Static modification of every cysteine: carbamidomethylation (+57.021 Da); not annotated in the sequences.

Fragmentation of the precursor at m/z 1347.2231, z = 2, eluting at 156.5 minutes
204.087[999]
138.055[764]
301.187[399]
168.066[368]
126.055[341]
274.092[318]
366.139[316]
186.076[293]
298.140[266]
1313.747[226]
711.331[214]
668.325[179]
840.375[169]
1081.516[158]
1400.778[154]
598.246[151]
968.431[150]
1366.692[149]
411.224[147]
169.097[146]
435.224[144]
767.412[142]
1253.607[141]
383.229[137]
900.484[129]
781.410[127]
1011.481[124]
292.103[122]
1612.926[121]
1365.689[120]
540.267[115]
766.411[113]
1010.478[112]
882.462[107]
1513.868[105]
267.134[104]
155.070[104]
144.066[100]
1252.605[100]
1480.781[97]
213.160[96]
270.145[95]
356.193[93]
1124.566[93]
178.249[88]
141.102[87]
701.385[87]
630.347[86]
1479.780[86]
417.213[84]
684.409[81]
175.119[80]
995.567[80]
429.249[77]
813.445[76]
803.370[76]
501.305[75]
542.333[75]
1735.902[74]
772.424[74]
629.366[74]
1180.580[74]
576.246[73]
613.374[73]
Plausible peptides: none found
Neutral mass: 2692.432 Da

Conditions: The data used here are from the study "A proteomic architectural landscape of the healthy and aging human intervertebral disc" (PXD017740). This one is from Homo sapiens. The sample: material: intervertebral disc; extract: 4M guanidine hydrochloride extract, tryptic peptides; fraction: high pH reversed-phase fraction 2. Peptides were generated by digestion with trypsin. The instrument was Orbitrap Fusion Lumos, and the fragmentation method was HCD.